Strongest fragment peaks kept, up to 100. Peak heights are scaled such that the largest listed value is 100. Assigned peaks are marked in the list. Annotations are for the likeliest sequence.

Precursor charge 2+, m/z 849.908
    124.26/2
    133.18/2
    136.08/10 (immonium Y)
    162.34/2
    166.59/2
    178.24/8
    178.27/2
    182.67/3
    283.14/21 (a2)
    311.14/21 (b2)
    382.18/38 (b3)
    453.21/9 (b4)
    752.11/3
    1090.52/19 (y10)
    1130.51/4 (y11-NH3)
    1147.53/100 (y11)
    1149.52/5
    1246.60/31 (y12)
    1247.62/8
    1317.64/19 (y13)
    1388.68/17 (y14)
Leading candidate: YFAAVGGNASETQVER
Estimated confidence: strong
Close rivals: none
Elemental formula: C73H111N21O26
Calculated mass: 1697.8009 Da
Share of listed intensity explained: 88%
Bond coverage: 5 of 15
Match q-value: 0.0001
Order taken from the database: Y1-F2, G7-R16

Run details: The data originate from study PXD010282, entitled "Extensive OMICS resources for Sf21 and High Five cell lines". Species in the dataset: Spodoptera frugiperda and Trichoplusia ni. Sample conditions: strain: High Five; material: cells; extract: tryptic peptides, high pH reversed-phase prefractionated; method: MaxQuant Andromeda peak list, HCD FTMS. The proteins were cleaved with trypsin. Peaks come from MaxQuant's processed lists, in which most multiply charged fragments are given as 1+.